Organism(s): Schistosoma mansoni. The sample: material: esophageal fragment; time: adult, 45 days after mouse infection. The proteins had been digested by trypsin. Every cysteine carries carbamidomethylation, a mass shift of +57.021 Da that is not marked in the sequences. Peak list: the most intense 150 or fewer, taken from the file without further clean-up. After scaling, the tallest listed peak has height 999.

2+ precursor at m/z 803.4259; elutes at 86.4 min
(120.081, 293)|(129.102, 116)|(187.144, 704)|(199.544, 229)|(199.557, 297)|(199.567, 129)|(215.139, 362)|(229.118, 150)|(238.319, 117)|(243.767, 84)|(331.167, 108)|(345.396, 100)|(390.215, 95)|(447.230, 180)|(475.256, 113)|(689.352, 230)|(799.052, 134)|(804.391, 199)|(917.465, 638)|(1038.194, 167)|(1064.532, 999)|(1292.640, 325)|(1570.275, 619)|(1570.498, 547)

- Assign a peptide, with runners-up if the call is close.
  #1 TLVDLFLDLEGGTGR [99%]

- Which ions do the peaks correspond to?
  120.081 F immonium; 187.144 a2+; 215.139 b2+; 229.118 int. DL; 390.215 y4+; 447.230 y5+; 475.256 int. VDLF; 689.352 y7+; 917.465 y9+; 1064.532 y10+; 1292.640 y12+

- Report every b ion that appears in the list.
  b2.

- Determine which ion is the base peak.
  Peak at m/z 1064.532, assigned y10+: the last 10 residues (FLDLEGGTGR), charge 1+.

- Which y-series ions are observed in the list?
  y4, y5, y7, y9, y10 and y12.

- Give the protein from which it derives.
  26S proteasome subunit S9, putative (A0A3Q0KGQ2), residues 84 to 98.